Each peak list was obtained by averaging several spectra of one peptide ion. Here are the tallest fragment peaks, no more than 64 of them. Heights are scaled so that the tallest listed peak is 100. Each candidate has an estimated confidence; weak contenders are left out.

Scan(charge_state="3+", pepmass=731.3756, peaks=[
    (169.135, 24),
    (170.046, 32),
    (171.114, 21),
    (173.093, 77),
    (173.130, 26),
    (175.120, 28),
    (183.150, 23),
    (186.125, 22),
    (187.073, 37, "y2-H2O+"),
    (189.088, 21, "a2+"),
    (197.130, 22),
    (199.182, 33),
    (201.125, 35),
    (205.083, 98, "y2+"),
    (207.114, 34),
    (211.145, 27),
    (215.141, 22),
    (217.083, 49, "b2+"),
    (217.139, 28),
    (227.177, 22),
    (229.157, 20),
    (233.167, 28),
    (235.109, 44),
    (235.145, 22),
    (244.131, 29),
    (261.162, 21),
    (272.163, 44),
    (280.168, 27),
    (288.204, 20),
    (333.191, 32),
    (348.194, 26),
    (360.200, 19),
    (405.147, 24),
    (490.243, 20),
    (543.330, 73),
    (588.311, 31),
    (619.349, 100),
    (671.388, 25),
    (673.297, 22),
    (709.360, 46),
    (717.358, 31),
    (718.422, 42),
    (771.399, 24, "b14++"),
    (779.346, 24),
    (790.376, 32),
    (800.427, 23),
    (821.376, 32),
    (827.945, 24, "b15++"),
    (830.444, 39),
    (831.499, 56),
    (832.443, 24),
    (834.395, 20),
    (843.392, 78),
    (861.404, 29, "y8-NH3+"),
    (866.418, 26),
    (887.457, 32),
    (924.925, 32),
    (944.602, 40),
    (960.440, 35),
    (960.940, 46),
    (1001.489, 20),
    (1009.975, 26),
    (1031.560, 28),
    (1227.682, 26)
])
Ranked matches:
1) SEVDDLGKPYPLLNLAYVGE (60%)
2) other (40%)

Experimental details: Species: Escherichia coli. Fragmentation: HCD.